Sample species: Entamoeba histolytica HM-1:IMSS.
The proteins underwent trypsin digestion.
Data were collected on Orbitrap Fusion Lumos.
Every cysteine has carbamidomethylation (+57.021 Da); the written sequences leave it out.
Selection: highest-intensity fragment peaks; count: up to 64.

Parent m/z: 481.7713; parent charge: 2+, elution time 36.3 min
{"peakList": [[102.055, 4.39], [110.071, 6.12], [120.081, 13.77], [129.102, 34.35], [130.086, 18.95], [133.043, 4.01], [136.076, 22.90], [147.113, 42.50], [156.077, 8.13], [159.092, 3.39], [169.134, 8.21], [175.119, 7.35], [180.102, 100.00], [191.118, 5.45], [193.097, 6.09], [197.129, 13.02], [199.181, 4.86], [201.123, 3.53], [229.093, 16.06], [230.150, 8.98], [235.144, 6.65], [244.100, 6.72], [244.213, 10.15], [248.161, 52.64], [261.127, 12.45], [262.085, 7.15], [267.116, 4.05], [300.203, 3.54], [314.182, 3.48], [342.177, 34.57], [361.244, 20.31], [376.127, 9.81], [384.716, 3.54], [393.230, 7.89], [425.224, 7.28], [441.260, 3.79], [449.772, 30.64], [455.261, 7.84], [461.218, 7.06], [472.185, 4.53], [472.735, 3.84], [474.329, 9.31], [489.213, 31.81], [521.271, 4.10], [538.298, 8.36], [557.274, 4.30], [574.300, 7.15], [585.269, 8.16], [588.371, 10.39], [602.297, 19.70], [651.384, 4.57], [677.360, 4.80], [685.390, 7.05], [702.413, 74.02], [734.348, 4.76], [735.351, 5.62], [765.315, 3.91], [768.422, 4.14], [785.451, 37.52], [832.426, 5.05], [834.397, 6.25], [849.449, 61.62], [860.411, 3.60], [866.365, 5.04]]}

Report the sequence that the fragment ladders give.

Precursor (2+) at m/z 481.7713: neutral mass 961.528 Da.

y ions, from the C-terminus, starting at water plus a proton (19.018):
y1 147.113: +128.095 = K
y2 248.161: +101.048 = T
y3 361.244: +113.083 = L/I
y4 474.329: +113.085 = L/I
y5 588.371: +114.042 = N
y6 702.413: +114.042 = N
y7 849.449: +147.036 = M(+15.99)
Mass difference, last y ion to MH+: 113.09 = L/I

The b-ion series, read from the N-terminus, with a start of 1.007 (one proton):
b2 261.127: +260.120 = a gap that may be L/I + M(+15.99), or P + Y (this step gives no order)
b4 489.213: +228.086 = a gap that may be M + P, or N + N (this step gives no order)
b5 602.297: +113.084 = L/I
Subtracting water and the last b ion from MH+: 342.23 = an unread stretch

Result: IM[Oxidation]NNLITK, 961.527 Da (calculated). Telling L from I takes more than these masses.

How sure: 99%
Ions assigned: 147.113: y1 | 248.161: y2 | 361.244: y3 | 474.329: y4 | 588.371: y5 | 702.413: y6 | 849.449: y7 | 425.224: y7²⁺ | 261.127: b2 | 489.213: b4 | 602.297: b5 | 129.102: y1-H2O | 130.086: y1-NH3 | 230.150: y2-H2O | 685.390: y6-NH3 | 785.451: y7-CH4SO | 832.426: y7-NH3 | 393.230: y7-CH4SO²⁺ | 197.129: b2-CH4SO | 472.185: b4-NH3 | 538.298: b5-CH4SO | 585.269: b5-NH3 | 651.384: b6-CH4SO | 461.218: a4 | 574.300: a5 | 449.772: p-CH4SO²⁺ | 229.093: internal NN | 262.085: internal M[Oxidation]N | 342.177: internal NNL | 376.127: internal M[Oxidation]NN | 455.261: internal NNLI